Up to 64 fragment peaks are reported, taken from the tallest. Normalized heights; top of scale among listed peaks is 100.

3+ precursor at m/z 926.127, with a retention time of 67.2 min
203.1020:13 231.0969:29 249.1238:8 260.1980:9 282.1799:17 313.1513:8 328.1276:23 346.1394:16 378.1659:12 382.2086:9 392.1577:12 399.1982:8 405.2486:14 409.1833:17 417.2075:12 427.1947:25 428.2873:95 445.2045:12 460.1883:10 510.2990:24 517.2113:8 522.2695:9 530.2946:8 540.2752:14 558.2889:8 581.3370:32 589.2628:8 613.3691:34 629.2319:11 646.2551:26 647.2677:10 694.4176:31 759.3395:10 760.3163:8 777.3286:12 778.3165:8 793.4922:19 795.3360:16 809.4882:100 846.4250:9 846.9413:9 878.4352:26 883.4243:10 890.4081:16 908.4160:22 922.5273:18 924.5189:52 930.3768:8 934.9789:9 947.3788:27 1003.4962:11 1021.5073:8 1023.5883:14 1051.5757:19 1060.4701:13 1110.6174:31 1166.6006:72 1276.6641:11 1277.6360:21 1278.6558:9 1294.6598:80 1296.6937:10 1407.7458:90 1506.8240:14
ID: TEFTQGMILPTM[+15.9949]NGESVDPVGQPALK
Match probability: 99%
PTMs: oxidation on M12
Elemental formula: C120H194N30O41S2
Monoisotopic mass: 2775.3459 Da
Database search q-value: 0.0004
Protein match: Activator of 90 kDa heat shock protein ATPase homolog 1 (AHSA1, O95433)
Location: 157-182
Order taken from the database: T1-E2, T4-M7, P10-N13, G14-E15, P19-V20, G21-Q22, P23-A24, L25-K26
Annotation: {"y8": 809.4882, "y4": 428.2873, "y9": 924.5189, "y6": 613.3691, "y11": 1110.6174, "b2": 231.0969, "y17^2": 878.4352, "int. PTM[+15.9949]NGE": 646.2551, "b8": 908.4160, "int. PAL": 282.1799, "b7": 795.3360, "b8-18": 890.4081, "y8^2": 405.2486, "y10": 1023.5883, "a2": 203.1020, "b7-18": 777.3286, "b3": 378.1659, "b9-18": 1003.4962, "y13": 1296.6937, "b6-17": 647.2677, "int. PTM[+15.9949]N": 460.1883, "int. PVGQ": 382.2086, "y2": 260.1980, "y18^2": 934.9789, "b7-17": 778.3165, "int. PTM[+15.9949]NG": 517.2113, "int. FT": 249.1238, "b9": 1021.5073, "b5-18": 589.2628}

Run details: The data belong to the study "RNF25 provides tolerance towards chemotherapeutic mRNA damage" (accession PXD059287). The sample material stems from Homo sapiens. The digestion used trypsin. Measured on Q Exactive Plus (HCD).